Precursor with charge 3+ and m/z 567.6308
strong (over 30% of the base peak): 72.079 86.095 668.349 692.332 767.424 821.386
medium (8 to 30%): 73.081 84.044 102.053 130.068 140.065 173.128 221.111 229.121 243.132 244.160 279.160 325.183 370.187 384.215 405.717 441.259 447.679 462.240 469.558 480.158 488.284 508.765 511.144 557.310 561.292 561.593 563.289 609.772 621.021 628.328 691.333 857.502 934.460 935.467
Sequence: HVVFGQVLEGM(ox)DVVR
P(correct): 90%
Chemical formula: C75H121N21O22S
Monoisotopic mass: 1699.8716 Da
Observed mass: 1699.871 Da
Residues the ladder does not order: H1-Q6, G10-M11, D12-R15
Peak annotations: 488.284 (y4+), 692.332 (y6+), 821.386 (y7+), 934.460 (y8+), 668.349 (b6+), 767.424 (b7+), 384.215 (b7++), 508.765 (y9-NH3++), 243.132 (internal-LE), 72.079 (immonium V), 84.044 (immonium E-H2O), 86.095 (immonium L/I)

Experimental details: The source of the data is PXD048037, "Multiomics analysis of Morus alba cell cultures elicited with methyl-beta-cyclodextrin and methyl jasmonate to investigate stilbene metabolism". Source organism: Morus alba. Recorded for this sample: material: suspension culture cells; extract: total protein, phenol extraction, tryptic digest. Digestion was done with trypsin. Measured on 6550 iFunnel Q-TOF LC/MS (CID).